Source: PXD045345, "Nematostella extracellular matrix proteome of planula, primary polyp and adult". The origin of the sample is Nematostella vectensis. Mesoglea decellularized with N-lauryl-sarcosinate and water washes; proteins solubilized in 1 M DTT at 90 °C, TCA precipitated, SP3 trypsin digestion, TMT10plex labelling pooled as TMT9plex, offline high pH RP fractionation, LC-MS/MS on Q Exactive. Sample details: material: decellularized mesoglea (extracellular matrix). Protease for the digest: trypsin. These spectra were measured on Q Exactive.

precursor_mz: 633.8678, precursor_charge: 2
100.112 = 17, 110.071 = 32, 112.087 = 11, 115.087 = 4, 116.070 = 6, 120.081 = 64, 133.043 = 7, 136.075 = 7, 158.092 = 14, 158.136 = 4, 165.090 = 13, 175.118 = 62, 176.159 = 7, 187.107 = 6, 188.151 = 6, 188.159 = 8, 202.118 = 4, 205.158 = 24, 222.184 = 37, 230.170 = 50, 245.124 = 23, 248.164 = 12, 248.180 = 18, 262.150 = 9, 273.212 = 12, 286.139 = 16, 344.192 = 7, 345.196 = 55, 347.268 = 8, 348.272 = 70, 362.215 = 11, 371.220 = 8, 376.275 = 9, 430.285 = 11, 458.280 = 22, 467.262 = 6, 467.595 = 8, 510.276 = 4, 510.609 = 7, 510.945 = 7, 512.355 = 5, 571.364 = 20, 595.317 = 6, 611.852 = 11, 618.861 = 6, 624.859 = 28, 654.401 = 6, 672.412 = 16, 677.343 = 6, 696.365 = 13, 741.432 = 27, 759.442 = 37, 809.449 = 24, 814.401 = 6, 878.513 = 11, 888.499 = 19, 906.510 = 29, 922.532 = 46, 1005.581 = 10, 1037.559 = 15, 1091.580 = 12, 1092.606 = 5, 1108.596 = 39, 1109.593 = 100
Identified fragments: 112.087 = imm. R-NH3; 120.081 = imm. F; 158.092 = y1-NH3; 175.118 = y1; 187.107 = VS internal; 230.170 = intact tag; 245.124 = y2-NH3; 262.150 = y2; 344.192 = y3-NH3; 345.196 = b1; 430.285 = a2; 458.280 = b2; 571.364 = b3; 595.317 = y5; 624.859 = p-H2O^2; 654.401 = b4-H2O; 672.412 = b4; 696.365 = y6; 741.432 = b5-H2O; 759.442 = b5; 809.449 = y7; 878.513 = a6; 888.499 = b6-H2O; 906.510 = b6; 922.532 = y8; 1005.581 = b7; 1092.606 = b8
Match: (+229.16)-DILTSFVSR (confidence 0.99)
Modified residues: a TMT 6/10/11-plex tag on the N-terminus | Molecular formula: C54[13C]4H96N13[15N]O17 | Precursor mass error: +2.2 ppm | Share of listed intensity explained: 53% | Cleavages seen: 8 of 8 | Source protein: ADP-ribosylation factor-like protein 15 (NEMVEDRAFT_v1g248122, A7SYP3) | Taxon: Nematostella vectensis